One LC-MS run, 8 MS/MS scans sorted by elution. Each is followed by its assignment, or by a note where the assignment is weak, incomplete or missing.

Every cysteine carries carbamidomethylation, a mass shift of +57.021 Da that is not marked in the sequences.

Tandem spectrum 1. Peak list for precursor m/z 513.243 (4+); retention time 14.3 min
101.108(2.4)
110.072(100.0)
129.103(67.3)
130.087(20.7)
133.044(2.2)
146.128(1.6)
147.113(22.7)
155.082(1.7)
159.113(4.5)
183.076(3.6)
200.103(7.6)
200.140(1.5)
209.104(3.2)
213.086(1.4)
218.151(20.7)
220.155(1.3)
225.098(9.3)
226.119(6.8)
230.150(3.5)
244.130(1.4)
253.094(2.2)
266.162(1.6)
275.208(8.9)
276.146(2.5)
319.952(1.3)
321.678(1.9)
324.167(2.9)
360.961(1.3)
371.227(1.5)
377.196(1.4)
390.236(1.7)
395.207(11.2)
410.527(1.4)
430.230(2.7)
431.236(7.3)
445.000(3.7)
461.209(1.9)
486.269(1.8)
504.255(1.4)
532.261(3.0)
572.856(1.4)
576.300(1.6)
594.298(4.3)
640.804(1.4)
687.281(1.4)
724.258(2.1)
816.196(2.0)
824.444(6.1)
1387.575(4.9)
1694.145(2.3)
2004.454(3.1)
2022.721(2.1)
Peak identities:
| m/z | ion |
|---|---|
| 147.11 | y1 +K |
| 275.21 | y2 +K |
| 390.24 | y3 +D |
| 225.10 | b2 +HS |
| 324.17 | b3 +V |
| 395.21 | b4 +A |
| 532.26 | b5 +H |
| 1387.58 | b12 |
| 129.10 | y1-H2O |
| 130.09 | y1-NH3 |
| 687.28 | y12-NH3++ |
| 377.20 | b4-H2O |
| 321.68 | b6-H2O++ |
| 209.10 | int. AH |
| 244.13 | int. DK |
| 253.09 | int. HD |
| 266.16 | int. HK |
| 430.23 | int. SVDK |
| 101.11 | imm(K) |
| 110.07 | imm(H) |
| 133.04 | imm(C(cam)) |
Matches:
1. HSVAHKEGECHDSSVDKK	0.90
Elemental formula: C83H132N28O31S | Stretches of unproven order: H1-S2, K6-D12, S13-V15

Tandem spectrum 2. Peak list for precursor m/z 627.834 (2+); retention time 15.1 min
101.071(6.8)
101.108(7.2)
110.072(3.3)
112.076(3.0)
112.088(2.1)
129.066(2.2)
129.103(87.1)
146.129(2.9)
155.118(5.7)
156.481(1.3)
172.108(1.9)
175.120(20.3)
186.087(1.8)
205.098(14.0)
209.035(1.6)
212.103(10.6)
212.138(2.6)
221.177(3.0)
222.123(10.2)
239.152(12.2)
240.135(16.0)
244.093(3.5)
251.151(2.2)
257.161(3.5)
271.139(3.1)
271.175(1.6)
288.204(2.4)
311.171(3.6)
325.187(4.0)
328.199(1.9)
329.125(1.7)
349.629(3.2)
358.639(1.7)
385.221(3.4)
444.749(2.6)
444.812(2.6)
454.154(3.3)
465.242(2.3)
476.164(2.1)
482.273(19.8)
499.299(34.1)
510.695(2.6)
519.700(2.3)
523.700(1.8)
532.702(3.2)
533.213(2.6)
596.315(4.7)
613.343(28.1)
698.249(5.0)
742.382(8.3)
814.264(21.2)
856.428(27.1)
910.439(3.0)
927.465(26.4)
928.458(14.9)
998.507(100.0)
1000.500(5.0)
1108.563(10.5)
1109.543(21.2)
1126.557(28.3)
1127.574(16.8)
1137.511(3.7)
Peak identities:
| m/z | ion |
|---|---|
| 175.12 | y1 +R |
| 288.20 | y2 +I |
| 499.30 | y4 +PN |
| 613.34 | y5 +N |
| 742.38 | y6 +E |
| 856.43 | y7 +N |
| 927.47 | y8 +A |
| 998.51 | y9 +A |
| 1126.56 | y10 +Q |
| 257.16 | b2 +KQ |
| 328.20 | b3 +A |
| 271.18 | y2-NH3 |
| 385.22 | y3-NH3 |
| 482.27 | y4-NH3 |
| 596.32 | y5-NH3 |
| 910.44 | y8-NH3 |
| 1109.54 | y10-NH3 |
| 239.15 | b2-H2O |
| 240.14 | b2-NH3 |
| 311.17 | b3-NH3 |
| 101.11 | a1 |
| 186.09 | int. AN |
| 212.10 | int. NP |
| 244.09 | int. NE |
| 271.14 | int. QAA |
| 325.19 | int. PNI |
| 101.07 | imm(Q) |
| 112.09 | imm(R-NH3) |
Matches:
1. KQAANENPNIR	0.99
Elemental formula: C51H87N19O18 | Stretches of unproven order: P8-N9

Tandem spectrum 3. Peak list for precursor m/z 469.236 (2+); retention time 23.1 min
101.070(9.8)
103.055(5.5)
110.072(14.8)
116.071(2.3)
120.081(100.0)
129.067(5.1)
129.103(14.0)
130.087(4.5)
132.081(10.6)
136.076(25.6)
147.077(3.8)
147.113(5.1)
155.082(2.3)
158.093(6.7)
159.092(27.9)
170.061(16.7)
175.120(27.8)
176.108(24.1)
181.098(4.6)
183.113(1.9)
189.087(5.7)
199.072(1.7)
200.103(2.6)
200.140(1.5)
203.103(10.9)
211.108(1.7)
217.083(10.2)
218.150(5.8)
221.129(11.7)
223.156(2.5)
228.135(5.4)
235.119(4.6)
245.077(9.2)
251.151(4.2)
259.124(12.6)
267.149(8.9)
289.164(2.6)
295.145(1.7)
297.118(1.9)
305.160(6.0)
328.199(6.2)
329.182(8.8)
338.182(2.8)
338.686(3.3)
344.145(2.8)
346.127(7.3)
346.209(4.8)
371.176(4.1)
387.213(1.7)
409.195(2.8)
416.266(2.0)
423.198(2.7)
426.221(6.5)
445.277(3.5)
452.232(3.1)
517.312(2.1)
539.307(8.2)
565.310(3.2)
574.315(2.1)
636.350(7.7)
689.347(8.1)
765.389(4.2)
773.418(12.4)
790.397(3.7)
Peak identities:
| m/z | ion |
|---|---|
| 147.11 | y1 +K |
| 218.15 | y2 +A |
| 346.21 | y3 +Q |
| 445.28 | y4 +V |
| 574.32 | y5 +E |
| 689.35 | y6 +D |
| 790.40 | y7 +T |
| 129.10 | y1-H2O |
| 130.09 | y1-NH3 |
| 200.14 | y2-H2O |
| 328.20 | y3-H2O |
| 329.18 | y3-NH3 |
| 221.13 | a2 |
| 344.15 | int. DEV |
| 346.13 | int. TDE |
| 101.07 | imm(Q) |
| 120.08 | imm(F) |
Matches:
1. FTDEVQAK	0.99
Elemental formula: C41H64N10O15 | Stretches of unproven order: none

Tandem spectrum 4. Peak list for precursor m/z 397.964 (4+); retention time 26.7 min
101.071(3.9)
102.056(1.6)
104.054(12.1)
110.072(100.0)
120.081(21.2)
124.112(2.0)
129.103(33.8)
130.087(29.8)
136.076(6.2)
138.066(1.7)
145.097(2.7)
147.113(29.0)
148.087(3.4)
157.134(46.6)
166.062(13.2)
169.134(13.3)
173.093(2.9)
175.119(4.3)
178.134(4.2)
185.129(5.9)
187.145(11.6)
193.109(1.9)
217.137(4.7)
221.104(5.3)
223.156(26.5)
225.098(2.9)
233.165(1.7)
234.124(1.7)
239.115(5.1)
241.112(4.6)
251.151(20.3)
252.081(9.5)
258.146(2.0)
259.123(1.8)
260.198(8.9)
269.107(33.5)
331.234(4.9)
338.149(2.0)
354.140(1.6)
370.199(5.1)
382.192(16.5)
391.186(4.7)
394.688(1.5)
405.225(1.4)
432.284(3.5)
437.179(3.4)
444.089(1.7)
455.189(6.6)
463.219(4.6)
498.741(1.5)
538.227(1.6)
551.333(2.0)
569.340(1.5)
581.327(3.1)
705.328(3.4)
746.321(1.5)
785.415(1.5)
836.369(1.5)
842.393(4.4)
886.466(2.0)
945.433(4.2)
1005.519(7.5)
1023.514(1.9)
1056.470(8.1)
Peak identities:
| m/z | ion |
|---|---|
| 147.11 | y1 +K |
| 260.20 | y2 +L |
| 331.23 | y3 +A |
| 432.28 | y4 +T |
| 569.34 | y5 +H |
| 785.42 | y7 +TD |
| 886.47 | y8 +T |
| 1023.51 | y9 +H |
| 185.13 | b2 +AL |
| 129.10 | y1-H2O |
| 130.09 | y1-NH3 |
| 551.33 | y5-H2O |
| 1005.52 | y9-H2O |
| 157.13 | a2 |
| 145.10 | int. TA-CO |
| 173.09 | int. TA |
| 221.10 | int. HT-H2O |
| 223.16 | int. HI-CO |
| 239.12 | int. HT |
| 241.11 | int. MH-CO |
| 251.15 | int. HI |
| 269.11 | int. MH |
| 354.14 | int. TDH |
| 382.19 | int. LMH |
| 455.19 | int. HTTD |
| 104.05 | imm(M) |
| 110.07 | imm(H) |
Matches:
1. ALMHIHTTDHTALK	0.99
Elemental formula: C69H113N21O20S | Stretches of unproven order: A1-L2, M3-I5, T8-D9

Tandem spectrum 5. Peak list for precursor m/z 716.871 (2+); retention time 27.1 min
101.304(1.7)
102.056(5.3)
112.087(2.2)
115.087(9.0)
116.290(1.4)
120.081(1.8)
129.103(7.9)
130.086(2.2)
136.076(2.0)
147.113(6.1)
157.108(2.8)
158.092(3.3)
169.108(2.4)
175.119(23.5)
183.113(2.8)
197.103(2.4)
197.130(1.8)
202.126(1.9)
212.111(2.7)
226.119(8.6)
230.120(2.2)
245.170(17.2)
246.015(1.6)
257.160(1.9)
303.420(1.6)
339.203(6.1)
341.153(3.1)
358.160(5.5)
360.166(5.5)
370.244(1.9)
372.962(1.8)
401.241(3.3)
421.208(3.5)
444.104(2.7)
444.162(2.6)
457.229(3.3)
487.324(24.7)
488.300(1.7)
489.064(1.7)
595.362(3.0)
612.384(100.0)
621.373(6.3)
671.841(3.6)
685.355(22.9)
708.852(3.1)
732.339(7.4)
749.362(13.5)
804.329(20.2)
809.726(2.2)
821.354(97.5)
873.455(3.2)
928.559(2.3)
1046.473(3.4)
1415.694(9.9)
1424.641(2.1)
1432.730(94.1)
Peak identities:
| m/z | ion |
|---|---|
| 175.12 | y1 +R |
| 612.38 | y5 |
| 821.35 | b9 |
| 1046.47 | b11 +PQ |
| 157.11 | y1-H2O |
| 158.09 | y1-NH3 |
| 257.16 | y2-NH3 |
| 370.24 | y3-NH3 |
| 595.36 | y5-NH3 |
| 197.10 | b2-NH3 |
| 341.15 | b4-NH3 |
| 804.33 | b9-NH3 |
| 1432.73 | precursor |
| 226.12 | int. PQ |
| 339.20 | int. PQL |
| 112.09 | imm(R-NH3) |
| 136.08 | imm(Y) |
Matches:
1. RGSGYGAGDPQLVR	0.60

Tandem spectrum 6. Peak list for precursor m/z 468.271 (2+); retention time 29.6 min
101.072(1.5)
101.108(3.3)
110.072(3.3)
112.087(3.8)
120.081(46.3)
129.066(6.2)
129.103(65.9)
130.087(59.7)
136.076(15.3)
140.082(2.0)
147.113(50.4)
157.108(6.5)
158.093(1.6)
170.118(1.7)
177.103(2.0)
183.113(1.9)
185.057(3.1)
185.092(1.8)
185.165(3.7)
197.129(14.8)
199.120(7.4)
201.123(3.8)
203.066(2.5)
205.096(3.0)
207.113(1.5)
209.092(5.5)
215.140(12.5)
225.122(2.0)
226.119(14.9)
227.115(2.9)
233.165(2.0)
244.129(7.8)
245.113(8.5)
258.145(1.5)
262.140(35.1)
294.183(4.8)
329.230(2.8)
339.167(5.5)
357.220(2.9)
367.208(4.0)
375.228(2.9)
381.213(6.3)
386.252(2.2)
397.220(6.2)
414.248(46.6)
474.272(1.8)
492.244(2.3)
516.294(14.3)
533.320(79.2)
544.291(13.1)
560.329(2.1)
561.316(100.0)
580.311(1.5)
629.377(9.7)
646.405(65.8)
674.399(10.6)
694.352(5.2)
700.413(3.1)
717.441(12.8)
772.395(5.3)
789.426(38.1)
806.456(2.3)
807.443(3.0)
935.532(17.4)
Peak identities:
| m/z | ion |
|---|---|
| 147.11 | y1 +K |
| 262.14 | y2 +D |
| 375.23 | y3 +I |
| 414.25 | b4 |
| 561.32 | b5 +F |
| 674.40 | b6 +I |
| 789.43 | b7 +D |
| 129.10 | y1-H2O |
| 130.09 | y1-NH3 |
| 244.13 | y2-H2O |
| 245.11 | y2-NH3 |
| 381.21 | y7-H2O++ |
| 227.12 | b2-NH3 |
| 397.22 | b4-NH3 |
| 544.29 | b5-NH3 |
| 772.40 | b7-NH3 |
| 329.23 | a3 |
| 386.25 | a4 |
| 533.32 | a5 |
| 646.41 | a6 |
| 935.53 | precursor |
| 177.10 | int. GF-CO |
| 183.11 | int. SL-H2O |
| 201.12 | int. SL |
| 205.10 | int. GF |
| 258.15 | int. SLG |
| 101.11 | imm(K) |
| 112.09 | imm(R-NH3) |
| 120.08 | imm(F) |
Matches:
1. RSLGFIDK	0.99
Elemental formula: C42H70N12O12 | Stretches of unproven order: R1-G4

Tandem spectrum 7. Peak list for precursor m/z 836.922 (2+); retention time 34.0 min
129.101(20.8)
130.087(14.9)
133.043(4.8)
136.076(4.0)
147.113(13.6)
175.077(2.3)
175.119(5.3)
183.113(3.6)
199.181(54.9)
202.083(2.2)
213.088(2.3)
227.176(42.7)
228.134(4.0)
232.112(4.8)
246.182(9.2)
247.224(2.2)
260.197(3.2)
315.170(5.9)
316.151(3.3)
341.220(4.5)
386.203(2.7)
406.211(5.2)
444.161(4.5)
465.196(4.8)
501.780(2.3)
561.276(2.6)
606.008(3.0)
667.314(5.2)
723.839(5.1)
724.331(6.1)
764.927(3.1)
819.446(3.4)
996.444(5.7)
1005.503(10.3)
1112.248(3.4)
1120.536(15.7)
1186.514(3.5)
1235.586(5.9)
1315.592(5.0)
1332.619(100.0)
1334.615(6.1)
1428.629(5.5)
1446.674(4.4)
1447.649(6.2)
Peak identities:
| m/z | ion |
|---|---|
| 147.11 | y1 +K |
| 246.18 | y2 +V |
| 406.21 | y3 +C |
| 1005.50 | y9 |
| 1120.54 | y10 +D |
| 1235.59 | y11 +D |
| 1332.62 | y12 +P |
| 1446.67 | y13 +N |
| 723.84 | y13++ |
| 227.18 | b2 +IL |
| 341.22 | b3 +N |
| 129.10 | y1-H2O |
| 130.09 | y1-NH3 |
| 1315.59 | y12-NH3 |
| 1428.63 | y13-H2O |
| 199.18 | a2 |
| 213.09 | int. PD |
| 228.13 | int. LN |
| 133.04 | imm(C(cam)) |
Matches:
1. ILNPDDSGRGEICVK	0.99
Elemental formula: C69H117N21O25S | Stretches of unproven order: S7-I12

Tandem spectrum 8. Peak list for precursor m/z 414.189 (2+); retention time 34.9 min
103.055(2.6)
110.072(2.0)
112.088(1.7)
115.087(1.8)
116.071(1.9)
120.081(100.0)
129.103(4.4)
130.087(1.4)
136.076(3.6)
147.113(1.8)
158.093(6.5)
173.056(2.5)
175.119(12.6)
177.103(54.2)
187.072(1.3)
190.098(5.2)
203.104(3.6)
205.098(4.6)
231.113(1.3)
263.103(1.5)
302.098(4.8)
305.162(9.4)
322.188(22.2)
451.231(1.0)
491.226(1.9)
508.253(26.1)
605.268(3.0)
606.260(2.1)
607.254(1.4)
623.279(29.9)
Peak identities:
| m/z | ion |
|---|---|
| 175.12 | y1 +R |
| 322.19 | y2 +F |
| 451.23 | y3 +E |
| 508.25 | y4 +G |
| 623.28 | y5 +D |
| 205.10 | b2 +GF |
| 158.09 | y1-NH3 |
| 305.16 | y2-NH3 |
| 491.23 | y4-NH3 |
| 605.27 | y5-H2O |
| 177.10 | a2 |
| 173.06 | int. DG |
| 187.07 | int. GE |
| 263.10 | int. FD |
| 302.10 | int. DGE |
| 112.09 | imm(R-NH3) |
| 120.08 | imm(F) |
Matches:
1. GFDGEFR	0.99
Elemental formula: C37H50N10O12 | Stretches of unproven order: G1-F2

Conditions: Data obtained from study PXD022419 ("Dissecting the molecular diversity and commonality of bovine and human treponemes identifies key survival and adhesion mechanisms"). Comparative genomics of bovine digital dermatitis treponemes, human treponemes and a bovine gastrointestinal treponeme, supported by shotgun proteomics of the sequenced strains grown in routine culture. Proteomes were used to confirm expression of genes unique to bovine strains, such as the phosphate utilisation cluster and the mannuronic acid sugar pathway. Conditions of this sample: material: cell pellet. Proteolytic enzyme: trypsin. Instrument of acquisition: Q Exactive.